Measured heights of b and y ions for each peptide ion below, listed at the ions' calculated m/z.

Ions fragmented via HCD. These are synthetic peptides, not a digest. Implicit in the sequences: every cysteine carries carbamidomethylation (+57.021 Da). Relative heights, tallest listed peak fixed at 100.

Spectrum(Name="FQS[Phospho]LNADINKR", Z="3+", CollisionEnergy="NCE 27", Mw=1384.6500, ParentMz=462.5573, mz_values=[175.119,209.132,265.674,276.134,303.214,323.188,358.706,415.728,417.257,443.133,472.270,530.341,555.769,645.368,670.260,716.405,741.297,830.448,856.324,943.532], intensity_values=[32.0,9.0,66.0,77.0,16.0,26.0,43.0,100.0,100.0,15.0,68.0,91.0,75.0,92.0,18.0,74.0,8.0,41.0,15.0,11.0], assignment=["y1","y3 2+","y4 2+","b2","y2","y5 2+","y6 2+","y7 2+","y3","b3","y8 2+","y4","y9 2+","y5","b5","y6","b6","y7","b7","y8"])

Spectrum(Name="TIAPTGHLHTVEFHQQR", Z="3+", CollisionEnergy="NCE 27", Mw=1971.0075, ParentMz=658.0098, mz_values=[175.119,215.139,286.176,431.236,472.241,522.765,568.295,591.294,647.836,715.363,716.366,744.876,795.400,835.426,843.927,879.445,943.474,1044.522,1181.581,1294.665], intensity_values=[2.4,42.4,12.9,2.4,2.4,3.5,3.5,2.4,2.4,5.9,4.7,7.1,8.2,9.4,89.4,100.0,4.7,3.5,5.9,1.2], assignment=["y1","b2","b3","y3","y7 2+","y8 2+","y4","y9 2+","y10 2+","y5","y11 2+","y12 2+","y13 2+","b15 2+","y14 2+","y15 2+","y7","y8","y9","y10"])

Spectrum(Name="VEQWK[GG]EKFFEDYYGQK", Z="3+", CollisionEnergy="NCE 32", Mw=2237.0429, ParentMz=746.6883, mz_values=[147.113,229.118,275.171,332.193,357.177,495.256,543.256,658.320,662.814,727.335,773.346,848.404,902.389,914.437,941.444,1005.473,1049.457,1069.995,1196.526,1324.621,1453.663], intensity_values=[34.0,99.0,15.0,84.0,43.0,65.0,7.0,70.0,12.0,12.0,70.0,88.0,68.0,7.0,100.0,35.0,86.0,39.0,79.0,28.0,27.0], assignment=["y1","b2","y2","y3","b3","y4","b4","y5","y10 2+","y11 2+","y6","y12 2+","y7","b6","y13 2+","y14 2+","y8","y15 2+","y9","y10","y11"])

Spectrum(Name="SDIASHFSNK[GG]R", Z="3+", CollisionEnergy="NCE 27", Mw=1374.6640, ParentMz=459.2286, mz_values=[175.119,203.066,316.150,417.257,451.733,495.249,530.768,587.310,618.332,644.823,765.400,902.459,989.491], intensity_values=[4.0,25.0,3.0,6.0,34.0,35.0,92.0,100.0,21.0,25.0,32.0,4.0,4.0], assignment=["y1","b2","b3","y2","y6 2+","y7 2+","y8 2+","y9 2+","y4","y10 2+","y5","y6","y7"])

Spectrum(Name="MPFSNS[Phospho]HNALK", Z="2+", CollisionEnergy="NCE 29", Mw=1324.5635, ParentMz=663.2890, mz_values=[147.113,229.101,260.197,331.234,376.169,445.277,463.201,475.708,533.694,582.336,597.769,749.334,950.409,1097.478,1179.465,1194.530], intensity_values=[35.0,17.0,21.0,9.0,25.0,9.0,7.0,9.0,28.0,20.0,100.0,8.0,33.0,30.0,12.0,16.0], assignment=["y1","b2","y2","y3","b3","y4","b4","y8 2+","b9 2+","y5","y10 2+","y6","y8","y9","b10","y10"])

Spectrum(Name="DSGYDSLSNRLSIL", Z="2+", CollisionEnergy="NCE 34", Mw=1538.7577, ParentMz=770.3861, mz_values=[132.102,203.066,245.186,260.088,332.218,423.151,538.178,548.239,601.403,625.210,648.297,715.446,738.294,802.478,915.562,1002.594,1095.470,1117.621,1208.554,1280.684,1295.586,1337.706], intensity_values=[11.0,31.0,28.0,24.0,1.0,26.0,10.0,6.0,10.0,6.0,2.0,25.0,2.0,100.0,36.0,71.0,14.0,79.0,5.0,5.0,14.0,3.0], assignment=["y1","b2","y2","b3","y3","b4","b5","b10 2+","y5","b6","b12 2+","y6","b7","y7","y8","y9","b10","y10","b11","y11","b12","y12"])

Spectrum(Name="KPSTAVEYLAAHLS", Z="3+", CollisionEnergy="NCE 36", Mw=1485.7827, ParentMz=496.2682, mz_values=[106.050,110.071,157.097,219.134,226.155,243.140,249.637,292.674,306.179,313.187,356.193,387.711,414.235,427.230,438.727,485.272,495.269,498.267,584.340,611.351,634.835,691.377,713.383,774.414,876.446,903.457,989.530,1131.604], intensity_values=[32.0,64.0,4.0,7.0,15.0,21.0,3.0,3.0,11.0,6.0,48.0,3.0,8.0,31.0,3.0,65.0,2.0,100.0,61.0,42.0,2.0,2.0,89.0,18.0,37.0,5.0,2.0,2.0], assignment=["y1","imm(H)","b3 2+","y2","b2","b5 2+","y5 2+","b6 2+","y6 2+","b3","y3","y7 2+","b4","y4","b8 2+","b5","b9 2+","y5","b6","y6","b12 2+","b13 2+","b7","y7","b8","y8","b9","b11"])